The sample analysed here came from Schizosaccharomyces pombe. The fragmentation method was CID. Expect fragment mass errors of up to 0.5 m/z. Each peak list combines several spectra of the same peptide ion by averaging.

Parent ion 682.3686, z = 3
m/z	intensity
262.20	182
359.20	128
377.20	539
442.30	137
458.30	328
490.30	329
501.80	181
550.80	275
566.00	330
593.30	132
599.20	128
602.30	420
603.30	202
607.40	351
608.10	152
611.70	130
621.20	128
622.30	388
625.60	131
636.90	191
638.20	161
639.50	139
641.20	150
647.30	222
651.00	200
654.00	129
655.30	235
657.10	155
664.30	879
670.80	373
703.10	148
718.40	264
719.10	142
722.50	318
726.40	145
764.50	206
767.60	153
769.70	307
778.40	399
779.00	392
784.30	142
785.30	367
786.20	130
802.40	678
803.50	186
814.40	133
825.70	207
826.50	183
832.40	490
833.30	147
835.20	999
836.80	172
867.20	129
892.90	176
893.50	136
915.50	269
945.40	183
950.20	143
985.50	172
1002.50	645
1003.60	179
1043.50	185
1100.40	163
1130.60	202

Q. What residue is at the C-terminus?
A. K, lysine.

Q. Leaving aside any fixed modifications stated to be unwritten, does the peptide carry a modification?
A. No reportable modification.

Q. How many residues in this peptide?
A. It has 18 residues.

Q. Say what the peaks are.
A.
262.20 y2
377.20 y3
490.30 y4
603.30 y5
718.40 y6
832.40 y7
945.40 y8
1002.50 y9
501.80 y9^2
1130.60 y10
566.00 y10^2
622.30 y11^2
722.50 y13^2
602.30 b5
802.40 b7
915.50 b8
1043.50 b9
550.80 b10^2
607.40 b11^2
664.30 b12^2
778.40 b14^2
835.20 b15^2
950.20 b17^2
814.40 y7-H2O
985.50 y9-NH3
769.70 b14-H2O^2
803.50 b7 M+1
833.30 y7 M+1
1003.60 y9 M+1

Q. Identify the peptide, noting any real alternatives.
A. LQNFVTVIQGLNDILDDK
P(correct): 0.99
Other contenders: none

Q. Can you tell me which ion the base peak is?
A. At m/z 835.20 the ion is b15^2, which denotes the first 15 residues (LQNFVTVIQGLNDIL), charge 2+.